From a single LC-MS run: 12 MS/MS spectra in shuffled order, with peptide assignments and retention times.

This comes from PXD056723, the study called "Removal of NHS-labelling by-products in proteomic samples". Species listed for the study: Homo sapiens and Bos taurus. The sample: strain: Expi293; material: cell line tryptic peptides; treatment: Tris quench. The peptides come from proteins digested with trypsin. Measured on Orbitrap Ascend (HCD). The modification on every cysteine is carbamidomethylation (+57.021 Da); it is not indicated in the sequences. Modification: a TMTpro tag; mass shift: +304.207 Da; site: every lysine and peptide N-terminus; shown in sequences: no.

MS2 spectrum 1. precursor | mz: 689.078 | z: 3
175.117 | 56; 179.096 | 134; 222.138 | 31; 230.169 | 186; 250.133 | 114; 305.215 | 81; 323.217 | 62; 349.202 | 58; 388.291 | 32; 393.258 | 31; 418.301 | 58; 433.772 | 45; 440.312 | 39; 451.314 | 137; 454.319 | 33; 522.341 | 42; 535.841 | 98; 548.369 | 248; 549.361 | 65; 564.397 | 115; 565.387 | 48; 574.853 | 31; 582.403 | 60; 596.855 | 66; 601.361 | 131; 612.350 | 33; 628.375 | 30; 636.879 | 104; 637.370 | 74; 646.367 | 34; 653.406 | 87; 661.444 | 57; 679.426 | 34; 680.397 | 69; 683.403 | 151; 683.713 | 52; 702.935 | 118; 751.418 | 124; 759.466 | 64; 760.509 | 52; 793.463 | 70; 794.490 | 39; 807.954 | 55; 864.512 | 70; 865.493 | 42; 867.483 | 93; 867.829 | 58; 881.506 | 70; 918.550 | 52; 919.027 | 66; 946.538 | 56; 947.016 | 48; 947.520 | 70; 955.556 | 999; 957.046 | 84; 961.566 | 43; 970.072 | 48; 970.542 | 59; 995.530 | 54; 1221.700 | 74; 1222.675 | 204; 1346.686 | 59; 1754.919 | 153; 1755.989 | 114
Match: KGLYMANDLK, secure
Peak annotations:
mz,ion
451.314,y1
535.841,b4 2+
564.397,y2
601.361,b5 2+
628.375,b6-NH3 2+
636.879,b6 2+
679.426,y3
683.403,parent-NH3 3+
751.418,b8 2+
793.463,y4
807.954,b9 2+
864.512,y5
995.530,y6
RT (min): 53.2

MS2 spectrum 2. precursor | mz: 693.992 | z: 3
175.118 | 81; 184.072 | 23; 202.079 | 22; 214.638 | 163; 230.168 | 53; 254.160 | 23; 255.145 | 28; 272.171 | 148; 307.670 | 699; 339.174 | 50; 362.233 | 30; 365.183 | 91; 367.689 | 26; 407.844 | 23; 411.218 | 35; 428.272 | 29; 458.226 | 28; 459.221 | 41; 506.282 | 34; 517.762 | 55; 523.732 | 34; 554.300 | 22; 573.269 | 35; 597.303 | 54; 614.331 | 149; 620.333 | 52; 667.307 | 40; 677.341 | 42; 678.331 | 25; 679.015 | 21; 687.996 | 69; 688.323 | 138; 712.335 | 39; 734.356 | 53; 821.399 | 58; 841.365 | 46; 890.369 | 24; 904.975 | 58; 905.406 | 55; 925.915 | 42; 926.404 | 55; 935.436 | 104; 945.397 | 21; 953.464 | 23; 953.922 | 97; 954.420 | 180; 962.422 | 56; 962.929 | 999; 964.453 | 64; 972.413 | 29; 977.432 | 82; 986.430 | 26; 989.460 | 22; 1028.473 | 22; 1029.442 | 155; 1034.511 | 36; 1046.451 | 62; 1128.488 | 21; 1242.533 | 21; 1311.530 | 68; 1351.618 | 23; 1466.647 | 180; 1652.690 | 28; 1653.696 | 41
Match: GGSNGGSNVGMEDGERPR, secure
Peak annotations:
mz,ion
175.118,y1
184.072,internal-SN-H2O
202.079,internal-SN
214.638,y3 2+
254.160,y2-H2O
255.145,y2-NH3
272.171,y2
307.670,y5 2+
362.233,b1
365.183,y6 2+
428.272,y3
506.282,b3
523.732,y9 2+
573.269,y10 2+
597.303,y5-NH3
614.331,y5
620.333,b4
677.341,b5
687.996,parent-H2O 3+
688.323,parent-NH3 3+
712.335,y6-NH3
734.356,b6
821.399,b7
841.365,y7-NH3
935.436,b8
972.413,y8-NH3
989.460,y8
1028.473,y9-H2O
1029.442,y9-NH3
1034.511,b9
1046.451,y9
1128.488,y10-NH3
1242.533,y11-NH3
1351.618,b12
1466.647,b13
1652.690,b15
1653.696,b15 13C
RT (min): 25.9

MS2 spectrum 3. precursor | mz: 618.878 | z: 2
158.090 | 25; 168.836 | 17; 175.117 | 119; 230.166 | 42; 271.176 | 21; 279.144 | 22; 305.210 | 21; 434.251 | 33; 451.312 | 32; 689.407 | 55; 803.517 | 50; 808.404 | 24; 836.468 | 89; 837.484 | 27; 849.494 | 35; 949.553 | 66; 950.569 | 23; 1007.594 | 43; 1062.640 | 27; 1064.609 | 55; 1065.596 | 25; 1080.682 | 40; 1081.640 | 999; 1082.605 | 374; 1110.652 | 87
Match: EALAFIIR, secure
Peak annotations:
mz,ion
158.090,y1-NH3
175.117,y1
271.176,y2-NH3
305.210,whole tag
434.251,b1
689.407,b4
803.517,y7
836.468,b5
949.553,b6
1062.640,b7
RT (min): 72.7

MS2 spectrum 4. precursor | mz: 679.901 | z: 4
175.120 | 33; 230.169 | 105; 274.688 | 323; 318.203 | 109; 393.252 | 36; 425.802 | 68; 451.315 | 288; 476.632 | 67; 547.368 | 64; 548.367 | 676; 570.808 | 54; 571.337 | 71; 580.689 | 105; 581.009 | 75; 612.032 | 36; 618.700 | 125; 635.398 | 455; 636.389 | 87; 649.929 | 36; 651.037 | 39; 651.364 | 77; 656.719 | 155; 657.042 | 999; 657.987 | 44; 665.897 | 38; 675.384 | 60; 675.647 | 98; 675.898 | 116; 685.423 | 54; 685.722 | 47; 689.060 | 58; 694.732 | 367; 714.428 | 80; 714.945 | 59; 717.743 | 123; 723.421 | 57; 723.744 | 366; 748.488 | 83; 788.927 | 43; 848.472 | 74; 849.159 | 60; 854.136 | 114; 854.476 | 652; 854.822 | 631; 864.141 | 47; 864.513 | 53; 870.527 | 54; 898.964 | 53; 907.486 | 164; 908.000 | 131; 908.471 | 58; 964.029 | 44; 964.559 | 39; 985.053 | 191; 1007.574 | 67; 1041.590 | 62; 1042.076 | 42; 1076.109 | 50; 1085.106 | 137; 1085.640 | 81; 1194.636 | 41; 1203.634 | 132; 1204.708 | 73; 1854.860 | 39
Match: KKEEPSQNDISPK, secure
Peak annotations:
mz,ion
274.688,y2 2+
318.203,y3 2+
451.315,y1
476.632,b4 3+
548.367,y2
580.689,b7 3+
618.700,b8 3+
635.398,y3
649.929,b3 2+
657.042,b9 3+
675.384,parent-H2O 4+
675.647,parent-NH3 4+
675.898,parent-NH3 4+ 13C
694.732,b10 3+
723.744,b11 3+
748.488,y4
870.527,b7 2+
985.053,b9 2+
1041.590,b10 2+
1076.109,b11-H2O 2+
1085.106,b11 2+
RT (min): 35.7

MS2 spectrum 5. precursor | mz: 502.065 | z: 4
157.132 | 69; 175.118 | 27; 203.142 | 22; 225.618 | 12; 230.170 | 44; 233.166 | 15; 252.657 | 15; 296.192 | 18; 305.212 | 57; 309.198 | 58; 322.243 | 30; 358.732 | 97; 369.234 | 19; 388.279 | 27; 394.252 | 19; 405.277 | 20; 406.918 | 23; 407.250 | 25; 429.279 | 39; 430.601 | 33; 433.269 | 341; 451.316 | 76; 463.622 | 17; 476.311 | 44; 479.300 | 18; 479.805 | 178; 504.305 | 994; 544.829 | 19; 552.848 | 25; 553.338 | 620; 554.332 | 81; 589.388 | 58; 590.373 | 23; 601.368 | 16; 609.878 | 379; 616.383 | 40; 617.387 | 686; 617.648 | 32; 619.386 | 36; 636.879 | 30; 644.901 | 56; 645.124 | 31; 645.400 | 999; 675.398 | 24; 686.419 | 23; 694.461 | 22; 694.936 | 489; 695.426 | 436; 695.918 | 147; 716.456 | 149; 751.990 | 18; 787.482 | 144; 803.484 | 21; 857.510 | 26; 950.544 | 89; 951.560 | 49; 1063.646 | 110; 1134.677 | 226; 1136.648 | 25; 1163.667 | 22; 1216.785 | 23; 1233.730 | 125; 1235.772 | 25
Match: QALVAIFTHLRK, secure
Peak annotations:
mz,ion
203.142,y2 3+
305.212,whole tag
405.277,a1
406.918,y7 3+
407.250,internal-HLR
429.279,y4 2+
430.601,y8 3+
433.269,b1
451.316,y1
463.622,y9 3+
476.311,a2
479.805,y5 2+
504.305,b2
544.829,y6-NH3 2+
553.338,y6 2+
589.388,a3
601.368,y7-NH3 2+
609.878,y7 2+
617.387,b3
636.879,y8-NH3 2+
645.400,y8 2+
686.419,y9-NH3 2+
694.936,y9 2+
716.456,b4
RT (min): 74.6

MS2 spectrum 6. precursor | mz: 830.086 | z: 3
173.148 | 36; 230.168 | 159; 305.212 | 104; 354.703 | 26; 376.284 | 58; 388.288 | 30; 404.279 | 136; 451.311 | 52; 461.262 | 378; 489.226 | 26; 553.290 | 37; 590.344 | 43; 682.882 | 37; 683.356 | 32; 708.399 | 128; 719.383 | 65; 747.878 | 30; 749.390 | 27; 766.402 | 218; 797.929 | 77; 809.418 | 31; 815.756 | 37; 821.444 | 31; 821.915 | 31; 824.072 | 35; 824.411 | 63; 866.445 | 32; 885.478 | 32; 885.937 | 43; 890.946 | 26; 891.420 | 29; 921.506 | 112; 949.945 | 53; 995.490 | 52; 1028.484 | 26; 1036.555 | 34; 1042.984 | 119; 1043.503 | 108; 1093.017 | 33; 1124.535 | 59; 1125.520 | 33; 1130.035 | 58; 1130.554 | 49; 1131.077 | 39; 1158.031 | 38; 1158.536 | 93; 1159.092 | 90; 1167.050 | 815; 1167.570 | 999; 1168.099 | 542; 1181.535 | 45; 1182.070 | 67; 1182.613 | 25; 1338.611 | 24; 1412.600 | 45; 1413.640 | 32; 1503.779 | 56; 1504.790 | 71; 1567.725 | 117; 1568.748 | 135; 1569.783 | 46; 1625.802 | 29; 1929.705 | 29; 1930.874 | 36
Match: VGEEFEEQTVDGRPCK, secure
Peak annotations:
mz,ion
305.212,whole tag
354.703,y3 2+
376.284,a1
404.279,b1
451.311,y1
461.262,y5 2+
590.344,b3
708.399,y3
719.383,b4
824.072,parent-H2O 3+
824.411,parent-NH3 3+
866.445,b5
921.506,y5
949.945,y13 2+
995.490,b6
1036.555,y6
1042.984,y15 2+
1124.535,b7
1567.725,b11
RT (min): 45.6

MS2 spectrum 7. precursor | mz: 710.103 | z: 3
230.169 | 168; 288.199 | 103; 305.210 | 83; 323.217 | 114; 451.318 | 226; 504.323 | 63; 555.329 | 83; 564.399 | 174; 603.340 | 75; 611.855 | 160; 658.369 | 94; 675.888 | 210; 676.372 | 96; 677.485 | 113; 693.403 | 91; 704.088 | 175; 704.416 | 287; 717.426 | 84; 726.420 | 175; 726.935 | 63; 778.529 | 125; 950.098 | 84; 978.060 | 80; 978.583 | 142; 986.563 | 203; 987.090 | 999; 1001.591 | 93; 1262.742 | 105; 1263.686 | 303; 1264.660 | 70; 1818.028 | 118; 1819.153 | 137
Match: EKENIQTLLK, secure
Peak annotations:
mz,ion
305.210,whole tag
451.318,y1
555.329,b4 2+
564.399,y2
603.340,b5-NH3 2+
611.855,b5 2+
675.888,b6 2+
677.485,y3
704.088,parent-H2O 3+
704.416,parent-NH3 3+
717.426,b7-H2O 2+
726.420,b7 2+
778.529,y4
978.583,b3-NH3
1262.742,y8
RT (min): 56.4

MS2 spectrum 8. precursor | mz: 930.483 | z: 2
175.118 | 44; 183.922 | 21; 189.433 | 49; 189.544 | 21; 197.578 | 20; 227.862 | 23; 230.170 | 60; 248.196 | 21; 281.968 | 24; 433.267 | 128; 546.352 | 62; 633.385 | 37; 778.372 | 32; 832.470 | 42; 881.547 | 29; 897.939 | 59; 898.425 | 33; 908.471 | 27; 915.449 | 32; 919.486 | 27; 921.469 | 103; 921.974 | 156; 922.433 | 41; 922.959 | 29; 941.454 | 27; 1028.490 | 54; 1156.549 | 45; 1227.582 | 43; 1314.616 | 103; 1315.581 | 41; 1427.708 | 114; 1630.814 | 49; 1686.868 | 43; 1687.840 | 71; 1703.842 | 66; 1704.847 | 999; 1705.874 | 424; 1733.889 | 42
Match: QLSAQSYGVTSSTAR, secure
Peak annotations:
mz,ion
175.118,y1
433.267,b1
546.352,b2
633.385,b3
832.470,b5
921.469,parent-H2O 2+
921.974,parent-NH3 2+
941.454,y9
1028.490,y10
1156.549,y11
1227.582,y12
1314.616,y13
1427.708,y14
RT (min): 39.2

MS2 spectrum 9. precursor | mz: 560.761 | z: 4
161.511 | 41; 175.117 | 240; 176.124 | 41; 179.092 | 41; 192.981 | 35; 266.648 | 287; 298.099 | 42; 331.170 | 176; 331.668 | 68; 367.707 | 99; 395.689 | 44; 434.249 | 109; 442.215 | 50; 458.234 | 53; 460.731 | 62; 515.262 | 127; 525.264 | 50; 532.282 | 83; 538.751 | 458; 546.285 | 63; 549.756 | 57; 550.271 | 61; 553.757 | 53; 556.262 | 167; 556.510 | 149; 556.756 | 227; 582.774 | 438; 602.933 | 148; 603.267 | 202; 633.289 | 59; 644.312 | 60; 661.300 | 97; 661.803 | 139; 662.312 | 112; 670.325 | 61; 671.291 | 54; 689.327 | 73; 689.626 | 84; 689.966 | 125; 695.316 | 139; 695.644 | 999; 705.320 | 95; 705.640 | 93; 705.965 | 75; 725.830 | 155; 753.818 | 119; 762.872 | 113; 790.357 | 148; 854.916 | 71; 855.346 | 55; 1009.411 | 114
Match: EGSRGEEDTGQEEGGSRR, secure
Peak annotations:
mz,ion
175.117,y1
266.648,y5 2+
331.170,y6 2+
367.707,b4 2+
395.689,y7 2+
434.249,b1
458.234,y4-NH3
460.731,b6 2+
515.262,y5-NH3
525.264,b7 2+
532.282,y5
538.751,y10 2+
556.262,parent-H2O 4+
556.510,parent-NH3 4+
556.756,parent-NH3 4+ 13C
582.774,b8 2+
602.933,y17 3+
603.267,y17 3+ 13C
633.289,b9 2+
644.312,y6-NH3
661.803,b10 2+
689.327,b17 3+
725.830,b11 2+
753.818,y14 2+
790.357,b12 2+
RT (min): 21.8

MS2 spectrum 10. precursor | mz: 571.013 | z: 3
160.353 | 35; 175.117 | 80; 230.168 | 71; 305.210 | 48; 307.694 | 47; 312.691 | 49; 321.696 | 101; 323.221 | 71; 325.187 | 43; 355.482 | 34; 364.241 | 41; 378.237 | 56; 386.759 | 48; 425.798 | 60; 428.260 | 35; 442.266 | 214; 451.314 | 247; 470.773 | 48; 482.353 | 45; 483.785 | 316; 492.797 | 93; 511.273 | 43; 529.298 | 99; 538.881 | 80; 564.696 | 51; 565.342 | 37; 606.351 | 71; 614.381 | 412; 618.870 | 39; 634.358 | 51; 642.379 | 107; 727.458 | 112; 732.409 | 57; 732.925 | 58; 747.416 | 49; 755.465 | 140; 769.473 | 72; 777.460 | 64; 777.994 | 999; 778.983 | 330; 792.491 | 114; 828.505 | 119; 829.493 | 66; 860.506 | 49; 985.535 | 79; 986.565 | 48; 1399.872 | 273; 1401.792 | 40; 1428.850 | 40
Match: HSLLQTLYK, secure
Peak annotations:
mz,ion
305.210,whole tag
307.694,y2 2+
312.691,b3-H2O 2+
321.696,b3 2+
364.241,y3 2+
378.237,b4 2+
442.266,b1
451.314,y1
483.785,b6-H2O 2+
492.797,b6 2+
529.298,b2
565.342,parent-NH3 3+
614.381,y2
642.379,b3
727.458,y3
755.465,b4
828.505,y4
RT (min): 57.4

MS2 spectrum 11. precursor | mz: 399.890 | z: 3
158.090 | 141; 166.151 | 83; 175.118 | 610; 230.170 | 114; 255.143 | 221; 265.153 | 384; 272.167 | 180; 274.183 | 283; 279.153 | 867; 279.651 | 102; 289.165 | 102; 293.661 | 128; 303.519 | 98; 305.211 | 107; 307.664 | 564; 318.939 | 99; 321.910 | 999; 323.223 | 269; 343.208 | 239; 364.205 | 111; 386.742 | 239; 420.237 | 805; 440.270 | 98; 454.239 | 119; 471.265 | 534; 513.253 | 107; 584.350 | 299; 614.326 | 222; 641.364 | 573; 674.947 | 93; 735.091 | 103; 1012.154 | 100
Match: DHGLQAPR, secure
Peak annotations:
mz,ion
158.090,y1-NH3
175.118,y1
255.143,y2-NH3
272.167,y2
279.153,b2 2+
305.211,whole tag
307.664,b3 2+
343.208,y3
364.205,b4 2+
420.237,b1
454.239,y4-NH3
471.265,y4
584.350,y5
614.326,b3
641.364,y6
RT (min): 27.2

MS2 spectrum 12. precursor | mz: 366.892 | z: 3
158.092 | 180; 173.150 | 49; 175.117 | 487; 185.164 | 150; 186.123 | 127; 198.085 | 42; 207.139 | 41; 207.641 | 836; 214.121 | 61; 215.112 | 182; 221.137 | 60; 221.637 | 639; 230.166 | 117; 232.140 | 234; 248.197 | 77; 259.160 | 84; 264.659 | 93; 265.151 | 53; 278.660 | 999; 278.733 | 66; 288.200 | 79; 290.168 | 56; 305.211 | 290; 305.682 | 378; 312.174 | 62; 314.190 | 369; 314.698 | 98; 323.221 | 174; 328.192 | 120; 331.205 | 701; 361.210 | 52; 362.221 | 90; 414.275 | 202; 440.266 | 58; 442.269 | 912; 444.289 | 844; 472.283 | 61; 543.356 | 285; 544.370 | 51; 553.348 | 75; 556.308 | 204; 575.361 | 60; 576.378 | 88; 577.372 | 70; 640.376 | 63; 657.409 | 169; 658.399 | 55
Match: HNVIVGR, secure
Peak annotations:
mz,ion
158.092,y1-NH3
175.117,y1
215.112,y2-NH3
221.637,b1 2+
232.140,y2
278.660,b2 2+
305.211,whole tag
328.192,b3 2+
331.205,y3
414.275,a1
442.269,b1
444.289,y4
543.356,y5
556.308,b2
640.376,y6-NH3
RT (min): 29.3